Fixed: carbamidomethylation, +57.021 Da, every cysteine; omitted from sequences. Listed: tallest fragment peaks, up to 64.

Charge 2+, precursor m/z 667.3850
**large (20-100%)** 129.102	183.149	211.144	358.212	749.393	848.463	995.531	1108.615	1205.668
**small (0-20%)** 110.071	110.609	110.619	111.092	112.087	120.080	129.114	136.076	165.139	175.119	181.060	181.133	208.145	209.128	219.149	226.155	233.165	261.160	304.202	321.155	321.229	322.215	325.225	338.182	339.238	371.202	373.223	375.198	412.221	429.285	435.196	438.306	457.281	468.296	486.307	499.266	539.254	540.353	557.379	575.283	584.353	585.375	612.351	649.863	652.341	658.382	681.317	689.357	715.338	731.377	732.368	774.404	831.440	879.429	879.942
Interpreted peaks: 175.119 (y1) | 338.182 (y2) | 539.254 (y4) | 652.341 (y5) | 749.393 (y6) | 375.198 (y6++) | 848.463 (y7) | 995.531 (y8) | 1108.615 (y9) | 1205.668 (y10) | 226.155 (b2) | 339.238 (b3) | 486.307 (b4) | 585.375 (b5) | 321.155 (y2-NH3) | 435.196 (y3-NH3) | 731.377 (y6-H2O) | 732.368 (y6-NH3) | 831.440 (y7-NH3) | 208.145 (b2-H2O) | 209.128 (b2-NH3) | 321.229 (b3-H2O) | 322.215 (b3-NH3) | 468.296 (b4-H2O) | 557.379 (a5) | 658.382 (precursor-H2O++) | 183.149 (int(PI-CO)) | 211.144 (int(PI)) | 233.165 (int(IF-CO)) | 261.160 (int(IF)) | 358.212 (int(PIF)) | 412.221 (int(PLSN)) | 457.281 (int(PIFV)) | 575.283 (int(PLSNY)) | 112.087 (R-NH3 immonium) | 120.080 (F immonium) | 129.114 (R immonium) | 136.076 (Y immonium)
Best hit: KPIFVPLSNYR
ID confidence: firm
Modified residues: none
Source protein: Napsin-A (NAPSA, O96009)
Protein positions: 64-74
Organism: Homo sapiens
Specificity: one end was not made by the enzyme

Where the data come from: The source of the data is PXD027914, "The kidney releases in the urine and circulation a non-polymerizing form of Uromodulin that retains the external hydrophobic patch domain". The specimen is from Homo sapiens. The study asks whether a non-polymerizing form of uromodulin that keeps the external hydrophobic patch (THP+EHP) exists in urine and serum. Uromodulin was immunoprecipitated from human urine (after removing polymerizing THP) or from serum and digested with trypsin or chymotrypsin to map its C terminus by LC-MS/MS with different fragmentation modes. Protein digestion was performed with trypsin. Fragmentation was done with HCD.